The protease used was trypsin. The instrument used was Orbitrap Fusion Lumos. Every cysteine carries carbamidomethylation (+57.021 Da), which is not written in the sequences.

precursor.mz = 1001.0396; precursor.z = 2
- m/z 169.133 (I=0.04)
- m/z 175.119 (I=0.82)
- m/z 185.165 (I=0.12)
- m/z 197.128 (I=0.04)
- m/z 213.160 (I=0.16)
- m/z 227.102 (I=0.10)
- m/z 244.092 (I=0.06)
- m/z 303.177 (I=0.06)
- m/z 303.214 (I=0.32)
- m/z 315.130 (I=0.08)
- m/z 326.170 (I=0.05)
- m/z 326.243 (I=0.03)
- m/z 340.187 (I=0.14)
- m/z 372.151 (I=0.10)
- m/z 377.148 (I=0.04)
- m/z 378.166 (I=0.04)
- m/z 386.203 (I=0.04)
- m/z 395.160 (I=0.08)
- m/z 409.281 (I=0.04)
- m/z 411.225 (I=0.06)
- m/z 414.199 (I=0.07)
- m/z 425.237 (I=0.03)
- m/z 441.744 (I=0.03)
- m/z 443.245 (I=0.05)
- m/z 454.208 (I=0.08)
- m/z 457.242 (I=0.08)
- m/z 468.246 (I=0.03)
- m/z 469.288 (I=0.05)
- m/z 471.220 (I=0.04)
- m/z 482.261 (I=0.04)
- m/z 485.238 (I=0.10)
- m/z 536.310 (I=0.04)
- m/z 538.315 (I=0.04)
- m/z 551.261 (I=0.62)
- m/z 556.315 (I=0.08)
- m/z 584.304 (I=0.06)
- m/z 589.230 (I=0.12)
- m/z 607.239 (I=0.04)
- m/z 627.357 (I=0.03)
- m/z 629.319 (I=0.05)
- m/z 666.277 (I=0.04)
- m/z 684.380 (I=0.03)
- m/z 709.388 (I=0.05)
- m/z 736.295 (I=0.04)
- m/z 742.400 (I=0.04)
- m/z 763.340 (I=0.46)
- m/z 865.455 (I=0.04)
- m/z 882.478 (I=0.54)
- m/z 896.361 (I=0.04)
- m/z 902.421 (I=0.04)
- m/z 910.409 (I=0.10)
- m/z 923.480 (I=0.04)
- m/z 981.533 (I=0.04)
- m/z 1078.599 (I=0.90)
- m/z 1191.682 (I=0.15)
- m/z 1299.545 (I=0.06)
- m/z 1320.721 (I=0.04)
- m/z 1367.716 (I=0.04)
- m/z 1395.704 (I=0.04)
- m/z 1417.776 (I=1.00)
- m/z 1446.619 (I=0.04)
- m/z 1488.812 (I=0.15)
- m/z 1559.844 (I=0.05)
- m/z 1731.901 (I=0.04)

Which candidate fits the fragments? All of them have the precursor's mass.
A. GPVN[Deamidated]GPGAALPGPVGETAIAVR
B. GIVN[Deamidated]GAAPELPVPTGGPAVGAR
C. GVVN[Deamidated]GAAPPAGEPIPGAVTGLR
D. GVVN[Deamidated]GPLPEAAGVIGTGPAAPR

B (GIVN[Deamidated]GAAPELPVPTGGPAVGAR). b and y ions matched: 1 for A, 15 for B, 1 for C and 1 for D.

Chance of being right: 98%
Labelled peaks:
m/z 169.133: int. PV-CO
m/z 175.119: y1+
m/z 185.165: int. IV-CO
m/z 197.128: int. PV
m/z 213.160: int. IV
m/z 227.102: int. PE
m/z 244.092: int. N[Deamidated]GA
m/z 303.177: y3+
m/z 315.130: int. N[Deamidated]GAA
m/z 340.187: int. PEL
m/z 411.225: int. APEL
m/z 536.310: int. PELPV
m/z 584.304: b7+
m/z 627.357: y7+
m/z 684.380: y8+
m/z 709.388: y15++
m/z 865.455: y10-NH3+
m/z 882.478: y10+
m/z 923.480: b10+
m/z 1078.599: y12+
m/z 1191.682: y13+
m/z 1320.721: y14+
m/z 1417.776: y15+
m/z 1488.812: y16+
m/z 1559.844: y17+
m/z 1731.901: y19+